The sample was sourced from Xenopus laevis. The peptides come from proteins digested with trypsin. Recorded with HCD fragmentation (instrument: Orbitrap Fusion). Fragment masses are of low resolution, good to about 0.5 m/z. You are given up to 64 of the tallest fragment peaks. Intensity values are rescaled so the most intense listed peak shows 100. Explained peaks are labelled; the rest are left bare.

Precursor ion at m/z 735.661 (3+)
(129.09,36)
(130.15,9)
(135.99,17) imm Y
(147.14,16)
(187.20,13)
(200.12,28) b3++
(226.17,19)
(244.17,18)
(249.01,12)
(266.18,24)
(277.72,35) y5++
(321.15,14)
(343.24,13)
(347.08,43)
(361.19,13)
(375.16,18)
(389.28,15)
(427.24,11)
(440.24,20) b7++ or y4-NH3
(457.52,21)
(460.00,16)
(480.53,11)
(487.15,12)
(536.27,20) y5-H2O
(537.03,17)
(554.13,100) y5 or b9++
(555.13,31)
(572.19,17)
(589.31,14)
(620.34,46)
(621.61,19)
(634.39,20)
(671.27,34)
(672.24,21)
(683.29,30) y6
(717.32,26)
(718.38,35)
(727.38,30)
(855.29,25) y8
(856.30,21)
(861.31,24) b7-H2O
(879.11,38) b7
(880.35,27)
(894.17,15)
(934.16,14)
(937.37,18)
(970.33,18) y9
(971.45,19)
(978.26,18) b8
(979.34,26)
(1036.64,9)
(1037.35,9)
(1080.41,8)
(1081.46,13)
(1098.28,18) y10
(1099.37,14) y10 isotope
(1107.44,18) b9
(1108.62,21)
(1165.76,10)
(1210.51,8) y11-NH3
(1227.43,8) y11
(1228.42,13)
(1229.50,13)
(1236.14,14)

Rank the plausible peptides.
IREDYDSVEQDGDEPGPQR (0.99)

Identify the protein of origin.
RNA-binding protein 8A-B (rbm8a-b, Q6PH90), residues 50 to 68.

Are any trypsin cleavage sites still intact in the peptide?
Cleavage was missed after R2, for a total of 1.

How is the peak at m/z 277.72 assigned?
That's y5++ at m/z 277.72, in other words the last 5 residues (PGPQR), charge 2+.